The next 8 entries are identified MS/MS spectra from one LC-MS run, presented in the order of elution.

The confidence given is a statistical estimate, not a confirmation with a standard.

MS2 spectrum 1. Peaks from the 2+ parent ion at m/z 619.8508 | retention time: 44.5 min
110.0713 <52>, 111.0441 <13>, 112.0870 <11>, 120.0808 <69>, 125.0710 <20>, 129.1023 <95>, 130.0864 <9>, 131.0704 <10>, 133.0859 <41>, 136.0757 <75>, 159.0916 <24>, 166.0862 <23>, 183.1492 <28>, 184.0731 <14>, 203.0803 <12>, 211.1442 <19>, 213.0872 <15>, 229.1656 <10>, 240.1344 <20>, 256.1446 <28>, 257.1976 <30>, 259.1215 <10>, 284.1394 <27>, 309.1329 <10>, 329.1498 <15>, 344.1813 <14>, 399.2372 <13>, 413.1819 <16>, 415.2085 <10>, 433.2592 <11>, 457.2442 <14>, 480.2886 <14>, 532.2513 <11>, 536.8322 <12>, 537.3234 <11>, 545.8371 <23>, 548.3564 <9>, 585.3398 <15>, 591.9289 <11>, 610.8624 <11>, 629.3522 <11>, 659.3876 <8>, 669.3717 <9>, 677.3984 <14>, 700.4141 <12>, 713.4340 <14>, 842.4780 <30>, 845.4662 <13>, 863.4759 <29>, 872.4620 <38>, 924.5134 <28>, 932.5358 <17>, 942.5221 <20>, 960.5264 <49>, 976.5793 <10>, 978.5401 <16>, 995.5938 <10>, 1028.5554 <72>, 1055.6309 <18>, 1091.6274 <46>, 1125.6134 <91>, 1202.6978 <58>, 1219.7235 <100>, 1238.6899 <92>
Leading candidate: LPWEKKKYF
Probability correct: 99%
Other contenders: none
Formula: C63H91N13O13 | Protein: N-acetylglucosamine-1-phosphotransferase subunits alpha/beta (GNPTAB, Q3T906) | Taxon: Homo sapiens
Assignments: 1238.69 [precursor] | 1125.61 [y8] | 136.08 [Y immonium] | 1028.56 [y7] | 120.08 [F immonium] | 842.48 [y6] | 183.15 [a2] | 159.09 [W immonium] | 166.09 [y1] | 211.14 [b2] | 413.18 [internal PWE] | 585.34 [y4] | 329.15 [y2] | 713.43 [y5] | 457.24 [y3] | 548.36 [internal KKKY] | 669.37 [internal PWEKK]

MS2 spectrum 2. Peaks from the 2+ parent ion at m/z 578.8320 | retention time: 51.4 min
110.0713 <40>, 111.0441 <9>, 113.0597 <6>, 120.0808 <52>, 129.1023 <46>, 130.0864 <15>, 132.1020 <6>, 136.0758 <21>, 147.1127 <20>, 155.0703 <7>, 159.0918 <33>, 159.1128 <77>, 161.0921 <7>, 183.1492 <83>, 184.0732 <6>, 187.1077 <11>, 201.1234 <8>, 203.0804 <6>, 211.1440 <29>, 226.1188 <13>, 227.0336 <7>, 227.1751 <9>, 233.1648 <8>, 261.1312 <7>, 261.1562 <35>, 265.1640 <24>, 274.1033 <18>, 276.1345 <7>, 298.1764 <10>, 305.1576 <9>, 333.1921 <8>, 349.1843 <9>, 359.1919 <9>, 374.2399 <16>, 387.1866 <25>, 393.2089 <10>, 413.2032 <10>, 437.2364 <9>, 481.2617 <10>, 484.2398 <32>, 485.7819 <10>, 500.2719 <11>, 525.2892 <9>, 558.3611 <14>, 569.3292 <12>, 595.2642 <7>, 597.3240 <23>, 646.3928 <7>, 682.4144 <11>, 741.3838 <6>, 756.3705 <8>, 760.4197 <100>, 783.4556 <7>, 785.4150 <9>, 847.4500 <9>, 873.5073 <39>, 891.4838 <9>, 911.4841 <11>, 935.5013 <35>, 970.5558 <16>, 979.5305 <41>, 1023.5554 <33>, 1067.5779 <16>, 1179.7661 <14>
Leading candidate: SVPLSDALLNK
Probability correct: 99%
Other contenders: none
Formula: C51H89N13O17 | Protein: Dual specificity protein kinase TTK (TTK, P33981) | Taxon: Homo sapiens
Assignments: 760.42 [y7] | 159.11 [a2] | 129.10 [y1-18] | 873.51 [y8] | 261.16 [y2] | 484.24 [internal PLSDA] | 387.19 [internal LSDA] | 597.32 [internal PLSDAL] | 147.11 [y1] | 274.10 [internal SDA] | 970.56 [y9] | 374.24 [y3] | 130.09 [y1-17] | 558.36 [y5] | 187.11 [b2] | 485.78 [y9^2+] | 413.20 [internal PLSD] | 298.18 [internal PLS]

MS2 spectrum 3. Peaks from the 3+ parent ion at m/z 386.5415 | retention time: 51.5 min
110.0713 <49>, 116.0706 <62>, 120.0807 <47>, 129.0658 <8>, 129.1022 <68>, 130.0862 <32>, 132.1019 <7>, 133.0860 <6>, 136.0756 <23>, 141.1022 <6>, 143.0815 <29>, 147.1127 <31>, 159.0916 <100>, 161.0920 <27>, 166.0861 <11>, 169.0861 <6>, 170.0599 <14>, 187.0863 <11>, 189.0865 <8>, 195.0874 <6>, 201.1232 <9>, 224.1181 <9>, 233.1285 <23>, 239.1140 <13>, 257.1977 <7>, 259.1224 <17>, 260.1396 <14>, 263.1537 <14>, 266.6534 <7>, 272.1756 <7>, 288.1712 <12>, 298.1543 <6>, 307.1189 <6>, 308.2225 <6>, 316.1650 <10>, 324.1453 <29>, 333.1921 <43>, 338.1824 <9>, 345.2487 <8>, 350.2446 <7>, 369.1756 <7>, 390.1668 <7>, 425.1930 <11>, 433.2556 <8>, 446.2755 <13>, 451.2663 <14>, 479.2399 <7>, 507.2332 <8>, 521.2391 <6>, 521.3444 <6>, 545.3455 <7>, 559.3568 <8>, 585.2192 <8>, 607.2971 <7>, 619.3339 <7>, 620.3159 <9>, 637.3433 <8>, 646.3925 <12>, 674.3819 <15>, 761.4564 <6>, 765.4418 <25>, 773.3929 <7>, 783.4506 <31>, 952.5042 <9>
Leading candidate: STWHTVIWK
Probability correct: 99%
Other contenders: none
Formula: C56H80N14O13 | Protein: Protein MON2 homolog (MON2, Q7Z3U7) | Taxon: Homo sapiens
Assignments: 159.09 [W immonium] | 129.10 [y1-18] | 110.07 [H immonium] | 333.19 [y2] | 130.09 [y1-17] | 147.11 [y1] | 783.45 [y6] | 161.09 [a2] | 765.44 [y6-18] | 451.27 [internal HTVI] | 446.28 [y3] | 646.39 [y5] | 425.19 [internal TWH] | 316.17 [y2-17] | 952.50 [y7-17] | 338.18 [internal HTV] | 189.09 [b2] | 545.35 [y4]

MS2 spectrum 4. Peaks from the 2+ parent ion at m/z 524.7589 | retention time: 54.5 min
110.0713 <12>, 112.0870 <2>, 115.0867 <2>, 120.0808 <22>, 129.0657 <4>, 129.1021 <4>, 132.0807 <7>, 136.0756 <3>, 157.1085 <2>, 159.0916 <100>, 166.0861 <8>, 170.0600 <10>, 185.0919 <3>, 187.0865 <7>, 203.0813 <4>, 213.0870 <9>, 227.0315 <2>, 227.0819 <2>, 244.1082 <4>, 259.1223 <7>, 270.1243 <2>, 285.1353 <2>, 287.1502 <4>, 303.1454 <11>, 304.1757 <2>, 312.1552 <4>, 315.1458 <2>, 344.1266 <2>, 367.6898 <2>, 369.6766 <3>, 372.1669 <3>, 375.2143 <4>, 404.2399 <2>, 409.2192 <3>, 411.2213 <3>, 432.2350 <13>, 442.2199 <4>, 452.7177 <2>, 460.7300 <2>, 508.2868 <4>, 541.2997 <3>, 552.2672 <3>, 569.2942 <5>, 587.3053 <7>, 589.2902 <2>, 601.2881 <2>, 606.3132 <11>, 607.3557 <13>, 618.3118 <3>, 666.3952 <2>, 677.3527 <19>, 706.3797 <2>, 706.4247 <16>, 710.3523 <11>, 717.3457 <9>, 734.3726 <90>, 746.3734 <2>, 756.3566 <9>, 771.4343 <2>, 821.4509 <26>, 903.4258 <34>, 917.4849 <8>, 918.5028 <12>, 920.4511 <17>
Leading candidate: GAWGAFRHF
Probability correct: 99%
Other contenders: none
Formula: C51H65N15O10 | Protein: Fatty acid synthase (FASN, P49327) | Taxon: Homo sapiens
Assignments: 159.09 [W immonium] | 734.37 [y6] | 903.43 [y7-17] | 120.08 [F immonium] | 677.35 [y5] | 920.45 [y7] | 432.24 [internal GAFR] | 110.07 [H immonium] | 303.15 [y2] | 606.31 [y4] | 717.35 [y6-17] | 166.09 [y1] | 129.07 [b2] | 442.22 [b8^2+] | 244.11 [internal WG] | 375.21 [internal AFR] | 287.15 [a3] | 372.17 [b4] | 315.15 [b3] | 460.73 [y7^2+] | 112.09 [R-17 immonium] | 367.69 [y6^2+] | 746.37 [b7] | 589.29 [y4-17] | 285.14 [y2-18] | 304.18 [internal FR]

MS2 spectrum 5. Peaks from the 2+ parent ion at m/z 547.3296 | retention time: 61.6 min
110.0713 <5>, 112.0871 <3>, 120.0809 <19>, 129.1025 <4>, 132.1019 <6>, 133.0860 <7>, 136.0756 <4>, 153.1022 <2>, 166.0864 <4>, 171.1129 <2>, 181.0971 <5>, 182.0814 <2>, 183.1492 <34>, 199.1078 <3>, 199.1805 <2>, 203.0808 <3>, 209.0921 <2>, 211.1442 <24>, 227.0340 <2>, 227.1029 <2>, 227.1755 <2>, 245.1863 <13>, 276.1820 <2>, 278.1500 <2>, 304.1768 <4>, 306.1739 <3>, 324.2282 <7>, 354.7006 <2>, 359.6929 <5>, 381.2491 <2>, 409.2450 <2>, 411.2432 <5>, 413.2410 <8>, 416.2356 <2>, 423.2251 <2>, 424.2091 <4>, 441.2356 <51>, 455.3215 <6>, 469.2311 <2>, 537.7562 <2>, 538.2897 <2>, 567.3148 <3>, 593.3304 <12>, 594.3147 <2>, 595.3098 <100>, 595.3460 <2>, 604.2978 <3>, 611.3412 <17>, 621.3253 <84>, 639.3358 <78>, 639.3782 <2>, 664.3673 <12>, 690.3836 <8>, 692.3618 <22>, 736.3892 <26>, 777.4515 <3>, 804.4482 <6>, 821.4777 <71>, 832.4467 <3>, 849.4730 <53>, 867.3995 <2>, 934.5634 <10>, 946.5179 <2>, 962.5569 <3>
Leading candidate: RFHPTPLLL
Probability correct: 99%
Other contenders: none
Formula: C53H84N14O11 | Protein: tRNA (adenine(58)-N(1))-methyltransferase non-catalytic subunit TRM6 (TRMT6, Q9UJA5) | Taxon: Homo sapiens
Assignments: 621.33 [b5-18] | 639.34 [b5] | 821.48 [a7] | 849.47 [b7] | 441.24 [b3] | 183.15 [internal PL-28] | 736.39 [b6] | 211.14 [internal PL] | 120.08 [F immonium] | 611.34 [a5] | 245.19 [y2] | 934.56 [a8] | 413.24 [a3] | 324.23 [internal PLL] | 455.32 [y4] | 132.10 [y1] | 110.07 [H immonium] | 181.10 [internal PT-18] | 359.69 [b6-18^2+] | 304.18 [b2] | 424.21 [b3-17] | 962.56 [b8] | 112.09 [R-17 immonium] | 832.45 [b7-17] | 199.11 [internal PT] | 409.25 [internal PTPL] | 423.23 [b3-18] | 416.24 [b7-18^2+] | 171.11 [internal PT-28] | 276.18 [a2] | 538.29 [b4] | 227.18 [y2-18]

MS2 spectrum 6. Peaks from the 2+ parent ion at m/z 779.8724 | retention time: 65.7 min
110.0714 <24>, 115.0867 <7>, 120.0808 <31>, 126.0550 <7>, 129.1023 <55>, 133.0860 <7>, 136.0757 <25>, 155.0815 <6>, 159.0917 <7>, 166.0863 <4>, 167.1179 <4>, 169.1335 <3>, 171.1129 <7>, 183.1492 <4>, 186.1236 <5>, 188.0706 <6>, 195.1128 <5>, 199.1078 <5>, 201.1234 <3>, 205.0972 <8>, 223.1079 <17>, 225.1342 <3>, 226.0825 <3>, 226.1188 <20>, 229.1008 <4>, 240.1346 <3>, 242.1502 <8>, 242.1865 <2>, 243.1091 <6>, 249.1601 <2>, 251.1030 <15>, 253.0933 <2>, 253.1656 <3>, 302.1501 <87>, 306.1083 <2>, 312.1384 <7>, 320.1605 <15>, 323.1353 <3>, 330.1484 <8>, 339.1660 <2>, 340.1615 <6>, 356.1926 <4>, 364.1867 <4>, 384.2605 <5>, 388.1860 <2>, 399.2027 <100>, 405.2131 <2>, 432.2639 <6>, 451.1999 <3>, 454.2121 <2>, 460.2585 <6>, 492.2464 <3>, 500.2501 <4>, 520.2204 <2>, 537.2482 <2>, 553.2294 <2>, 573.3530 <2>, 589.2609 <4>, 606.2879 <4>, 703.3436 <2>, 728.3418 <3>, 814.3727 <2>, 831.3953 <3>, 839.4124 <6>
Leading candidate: SYLQNPQPMTPPW
Probability correct: 99%
Other contenders: none
Formula: C72H103N17O20S | Protein: PAT complex subunit Asterix (WDR83OS, Q9Y284) | Taxon: Homo sapiens
Assignments: 399.20 [y3] | 302.15 [y2] | 136.08 [Y immonium] | 226.12 [internal PQ] | 223.11 [a2] | 251.10 [b2] | 205.10 [y1] | 330.15 [internal PMT] | 242.15 [internal LQ] | 159.09 [W immonium] | 171.11 [internal TP-28] | 312.14 [internal PMT-18] | 340.16 [internal QNP] | 243.11 [internal QN] | 199.11 [internal TP] | 195.11 [internal PP] | 229.10 [internal PM] | 589.26 [b5-17] | 606.29 [b5] | 364.19 [b3] | 356.19 [internal LQN] | 500.25 [y4] | 167.12 [internal PP-28] | 728.34 [y6] | 831.40 [b7] | 492.25 [b4] | 454.21 [internal PQPM] | 703.34 [b6] | 814.37 [b7-17] | 405.21 [internal YLQ]

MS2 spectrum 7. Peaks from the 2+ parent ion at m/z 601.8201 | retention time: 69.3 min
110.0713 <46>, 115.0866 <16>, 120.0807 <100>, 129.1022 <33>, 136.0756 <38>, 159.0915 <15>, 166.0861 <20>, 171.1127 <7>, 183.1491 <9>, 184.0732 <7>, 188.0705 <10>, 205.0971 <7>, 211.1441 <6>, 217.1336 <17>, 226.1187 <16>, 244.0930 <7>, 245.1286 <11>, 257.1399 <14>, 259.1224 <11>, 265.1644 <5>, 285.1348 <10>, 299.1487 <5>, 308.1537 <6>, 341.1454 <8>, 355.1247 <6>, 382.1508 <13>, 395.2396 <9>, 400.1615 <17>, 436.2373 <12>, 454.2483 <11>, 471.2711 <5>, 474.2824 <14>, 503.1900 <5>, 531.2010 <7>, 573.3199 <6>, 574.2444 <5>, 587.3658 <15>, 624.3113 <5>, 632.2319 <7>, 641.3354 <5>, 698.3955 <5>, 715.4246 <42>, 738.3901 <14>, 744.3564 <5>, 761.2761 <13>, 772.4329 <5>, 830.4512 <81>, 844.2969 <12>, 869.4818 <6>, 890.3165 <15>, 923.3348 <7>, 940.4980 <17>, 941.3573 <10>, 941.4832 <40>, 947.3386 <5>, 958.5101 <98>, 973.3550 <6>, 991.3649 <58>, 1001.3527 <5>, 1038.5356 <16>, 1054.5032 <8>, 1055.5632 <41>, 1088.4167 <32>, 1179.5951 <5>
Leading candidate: FPQDQIRLW
Probability correct: 99%
Other contenders: none
Formula: C57H83N15O14 | Protein: Ubiquitin carboxyl-terminal hydrolase 7 (USP7, Q93009) | Taxon: Homo sapiens
Assignments: 120.08 [F immonium] | 958.51 [y7] | 830.45 [y6] | 715.42 [y5] | 1055.56 [y8] | 941.48 [y7-17] | 940.50 [y7-18] | 217.13 [a2] | 226.12 [internal PQ] | 1038.54 [y8-17] | 159.09 [W immonium] | 587.37 [y4] | 474.28 [y3] | 738.39 [internal PQDQIR] | 245.13 [b2] | 341.15 [internal PQD] | 244.09 [internal QD] | 205.10 [y1] | 698.40 [y5-17]

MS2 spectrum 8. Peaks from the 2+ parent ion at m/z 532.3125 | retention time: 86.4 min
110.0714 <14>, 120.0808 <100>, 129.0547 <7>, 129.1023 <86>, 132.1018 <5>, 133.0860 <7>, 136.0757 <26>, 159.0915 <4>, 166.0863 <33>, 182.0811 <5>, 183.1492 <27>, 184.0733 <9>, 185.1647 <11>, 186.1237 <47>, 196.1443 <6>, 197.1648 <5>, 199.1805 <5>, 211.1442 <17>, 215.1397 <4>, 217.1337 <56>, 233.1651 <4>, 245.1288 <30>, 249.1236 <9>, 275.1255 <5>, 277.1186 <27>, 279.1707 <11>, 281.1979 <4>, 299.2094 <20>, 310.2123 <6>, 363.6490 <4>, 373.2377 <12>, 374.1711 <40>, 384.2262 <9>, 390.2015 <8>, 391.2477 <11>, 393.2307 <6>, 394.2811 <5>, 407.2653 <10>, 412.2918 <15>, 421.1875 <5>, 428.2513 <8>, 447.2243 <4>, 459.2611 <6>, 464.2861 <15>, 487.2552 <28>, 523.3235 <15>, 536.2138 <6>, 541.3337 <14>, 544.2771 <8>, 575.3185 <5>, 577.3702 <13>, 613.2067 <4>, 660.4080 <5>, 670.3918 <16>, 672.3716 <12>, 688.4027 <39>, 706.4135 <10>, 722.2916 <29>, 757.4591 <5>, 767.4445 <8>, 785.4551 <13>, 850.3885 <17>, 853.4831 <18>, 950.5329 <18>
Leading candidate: LPFELGKLF
Probability correct: 99%
Other contenders: none
Formula: C54H82N10O12 | Protein: CCR4-NOT transcription complex subunit 6 (CNOT6, Q9ULM6) | Taxon: Homo sapiens
Assignments: 120.08 [F immonium] | 374.17 [internal PFE] | 688.40 [y6-18] | 166.09 [y1] | 487.26 [b4] | 183.15 [a2] | 299.21 [internal LGK] | 853.48 [y7] | 950.53 [y8] | 211.14 [b2] | 464.29 [y4] | 412.29 [internal LGKL] | 785.46 [b7] | 577.37 [y5] | 672.37 [internal PFELGK] | 279.17 [y2] | 407.27 [y3] | 706.41 [y6] | 384.23 [b7-18^2+] | 767.44 [b7-18] | 390.20 [internal FEL] | 544.28 [internal PFELG] | 428.25 [internal ELGK] | 393.23 [b7^2+] | 459.26 [a4] | 757.46 [a7] | 447.22 [internal FELG]

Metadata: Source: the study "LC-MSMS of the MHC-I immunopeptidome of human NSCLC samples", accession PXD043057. The sample was taken from Homo sapiens. Frozen tumor tissue homogenized in CHAPS lysis buffer; MHC I complexes immunoprecipitated with W6/32 antibody beads, acid-eluted, peptides desalted on C18 stage tips; label-free nanoLC-MS/MS (C18, positive mode) on Q Exactive HF or Orbitrap Exploris 480. The experiment did not involve protease digestion of the sample.